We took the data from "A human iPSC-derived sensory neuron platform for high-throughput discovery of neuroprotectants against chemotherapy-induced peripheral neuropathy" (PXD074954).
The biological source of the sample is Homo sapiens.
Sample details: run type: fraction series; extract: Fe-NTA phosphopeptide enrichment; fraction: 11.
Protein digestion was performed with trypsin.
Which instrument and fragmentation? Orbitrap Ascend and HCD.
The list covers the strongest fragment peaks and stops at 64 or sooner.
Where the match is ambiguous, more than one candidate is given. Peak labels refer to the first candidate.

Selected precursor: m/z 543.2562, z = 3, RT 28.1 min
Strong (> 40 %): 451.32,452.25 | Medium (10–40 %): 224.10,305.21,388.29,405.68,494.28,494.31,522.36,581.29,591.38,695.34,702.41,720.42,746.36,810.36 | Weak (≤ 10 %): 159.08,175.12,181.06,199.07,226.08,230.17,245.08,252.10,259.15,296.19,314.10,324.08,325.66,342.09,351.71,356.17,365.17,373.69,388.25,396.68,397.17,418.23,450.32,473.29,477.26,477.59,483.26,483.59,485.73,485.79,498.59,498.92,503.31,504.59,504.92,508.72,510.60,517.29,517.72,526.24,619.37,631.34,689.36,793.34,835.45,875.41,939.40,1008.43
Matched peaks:
ion	m/z
y(1)	451.32
y(2)	522.36
y(3)	689.36
b(1)	452.25
b(2)	581.29
b(3)	695.34
b(4)	810.36
b(5)	939.40
y(3)-H3PO4	591.38
y(3)-H3PO4++	296.19
y(4)-H3PO4	720.42
y(5)-H3PO4	835.45
y(5)-H3PO4++	418.23
b(2)-CH4SO	517.29
b(3)-CH4SO	631.34
b(4)-CH4SO	746.36
b(4)-NH3	793.34
b(5)-CH4SO	875.41
b(6)-H3PO4	1008.43
prec-H3PO4+++	510.60
int. DE	245.08
tag ion	305.21
Match: [TMTpro]-M[Oxidation]ENDES[Phospho]AK[TMTpro] (99%)
Mods: a TMTpro tag on the N-terminus, oxidation on M1, phosphorylation on S6 and a TMTpro tag on K8 | Chemical formula: C51[13C]14H109N12[15N]4O27PS | Cleavages seen: 7 of 7 | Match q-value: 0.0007 | Species: Homo sapiens